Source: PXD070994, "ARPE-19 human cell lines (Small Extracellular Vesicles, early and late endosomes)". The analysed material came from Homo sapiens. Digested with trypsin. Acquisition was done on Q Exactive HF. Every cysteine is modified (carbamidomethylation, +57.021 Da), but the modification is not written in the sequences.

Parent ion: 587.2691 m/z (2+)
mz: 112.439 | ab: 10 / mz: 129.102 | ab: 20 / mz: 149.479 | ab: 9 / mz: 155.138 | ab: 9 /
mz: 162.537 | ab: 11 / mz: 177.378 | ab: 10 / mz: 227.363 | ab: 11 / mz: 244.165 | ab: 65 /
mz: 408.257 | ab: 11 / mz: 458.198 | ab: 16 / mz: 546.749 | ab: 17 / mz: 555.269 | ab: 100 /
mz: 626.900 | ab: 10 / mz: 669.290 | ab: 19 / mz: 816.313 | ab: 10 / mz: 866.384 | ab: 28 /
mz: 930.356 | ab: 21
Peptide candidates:
#1 GRDEPNM[Oxidation]NPK (90%)
Formula: C46H76N16O18S | Observed mass: 1172.524 Da
What each peak is: 244.165 [y2], 458.198 [b4], 669.290 [b6], 930.356 [b8], 129.102 [y1-H2O], 555.269 [prec-CH4SO^2+]